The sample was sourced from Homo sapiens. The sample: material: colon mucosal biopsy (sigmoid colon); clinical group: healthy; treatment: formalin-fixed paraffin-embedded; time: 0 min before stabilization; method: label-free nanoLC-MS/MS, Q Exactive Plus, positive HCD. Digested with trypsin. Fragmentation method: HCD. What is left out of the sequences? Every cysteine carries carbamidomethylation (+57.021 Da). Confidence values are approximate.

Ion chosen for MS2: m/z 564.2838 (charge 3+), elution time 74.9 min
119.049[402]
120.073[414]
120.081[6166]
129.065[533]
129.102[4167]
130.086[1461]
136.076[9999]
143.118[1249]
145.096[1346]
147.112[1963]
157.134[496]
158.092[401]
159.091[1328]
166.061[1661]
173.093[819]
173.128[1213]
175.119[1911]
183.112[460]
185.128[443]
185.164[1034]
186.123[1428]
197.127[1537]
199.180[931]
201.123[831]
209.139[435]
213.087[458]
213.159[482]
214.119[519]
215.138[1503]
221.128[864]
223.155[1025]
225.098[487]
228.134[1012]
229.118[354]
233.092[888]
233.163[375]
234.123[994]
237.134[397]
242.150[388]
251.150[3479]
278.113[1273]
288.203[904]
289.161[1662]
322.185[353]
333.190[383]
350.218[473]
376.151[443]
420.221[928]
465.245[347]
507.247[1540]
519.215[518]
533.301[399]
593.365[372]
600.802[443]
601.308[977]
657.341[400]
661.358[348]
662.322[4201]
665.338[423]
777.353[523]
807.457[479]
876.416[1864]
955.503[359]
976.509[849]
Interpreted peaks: 147.112: y1 | 333.190: y2 | 420.221: y3 | 533.301: y4 | 661.358: y5 | 976.509: y8 | 600.802: y10(2+) | 657.341: y11(2+) | 129.102: y1-H2O | 130.086: y1-NH3 | 322.185: y5-H2O(2+) | 136.076: immonium Y | 159.091: immonium W
First choice: YN(deam)VISHDSIQISWK
Assignment confidence: likely, 65%
Not ruled out: YNVISHDSIQISWK via the M+1 peak - long shot, 30%
Taxon: Homo sapiens